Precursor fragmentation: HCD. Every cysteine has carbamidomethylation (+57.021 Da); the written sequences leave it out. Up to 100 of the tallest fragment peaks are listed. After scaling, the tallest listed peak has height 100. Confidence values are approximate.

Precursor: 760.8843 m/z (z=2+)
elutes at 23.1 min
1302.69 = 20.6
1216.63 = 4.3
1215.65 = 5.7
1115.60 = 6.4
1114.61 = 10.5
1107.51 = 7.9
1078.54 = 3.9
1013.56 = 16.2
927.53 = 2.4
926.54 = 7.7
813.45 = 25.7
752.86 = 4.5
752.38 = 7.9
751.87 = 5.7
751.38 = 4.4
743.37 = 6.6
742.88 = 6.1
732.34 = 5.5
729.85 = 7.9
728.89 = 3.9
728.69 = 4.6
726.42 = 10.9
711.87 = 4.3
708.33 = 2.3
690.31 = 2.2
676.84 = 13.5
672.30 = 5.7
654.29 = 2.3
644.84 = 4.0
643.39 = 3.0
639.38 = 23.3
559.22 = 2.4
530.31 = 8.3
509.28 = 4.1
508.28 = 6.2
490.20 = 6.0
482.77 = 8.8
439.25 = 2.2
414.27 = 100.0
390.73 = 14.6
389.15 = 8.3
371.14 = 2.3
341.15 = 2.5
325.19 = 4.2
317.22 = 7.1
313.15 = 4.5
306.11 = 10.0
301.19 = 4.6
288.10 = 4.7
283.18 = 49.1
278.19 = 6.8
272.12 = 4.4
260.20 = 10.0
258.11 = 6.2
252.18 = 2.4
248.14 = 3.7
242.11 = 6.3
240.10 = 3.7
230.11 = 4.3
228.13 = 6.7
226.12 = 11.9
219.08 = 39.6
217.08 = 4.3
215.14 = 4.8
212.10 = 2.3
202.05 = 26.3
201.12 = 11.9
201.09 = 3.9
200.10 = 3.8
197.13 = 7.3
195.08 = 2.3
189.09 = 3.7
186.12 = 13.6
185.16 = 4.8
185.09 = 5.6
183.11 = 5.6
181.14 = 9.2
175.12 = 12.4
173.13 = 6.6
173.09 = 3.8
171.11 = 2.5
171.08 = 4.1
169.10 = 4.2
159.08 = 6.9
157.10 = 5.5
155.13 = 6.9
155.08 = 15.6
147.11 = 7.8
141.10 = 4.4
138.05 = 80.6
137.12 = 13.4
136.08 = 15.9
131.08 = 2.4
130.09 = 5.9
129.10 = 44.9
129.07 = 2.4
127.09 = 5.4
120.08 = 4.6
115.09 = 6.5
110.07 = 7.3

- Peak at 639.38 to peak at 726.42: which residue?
  The spacing comes out at 87.04. That corresponds to serine (S), residue mass 87.03.

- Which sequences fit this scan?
  AM[Oxidation]STTSISSPQPGKL (99%)

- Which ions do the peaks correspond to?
  y4 414.27, internal PGK 283.18, b2 219.08, y8 813.45, y6 639.38, y13 1302.69, y10 1013.56, b2-CH4SO 155.08, y7 726.42, y11 1114.61, b3 306.11, y2 260.20, b4-H2O 389.15, prec-NH3^2 752.38, b11 1107.51, y9 926.54, y3 317.22, b3-CH4SO 242.11, b5-H2O 490.20, prec-H2O^2 751.87, y12 1215.65, b3-H2O 288.10, internal SPQ 313.15, internal SSP 272.12, prec-CH4SO^2 728.89, b7 708.33, b7-H2O 690.31

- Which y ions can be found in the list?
  y2, y3, y4, y6, y7, y8, y9, y10, y11, y12 and y13.

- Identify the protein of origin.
  Drebrin-like protein (DBNL, Q9UJU6), residues 267 to 281.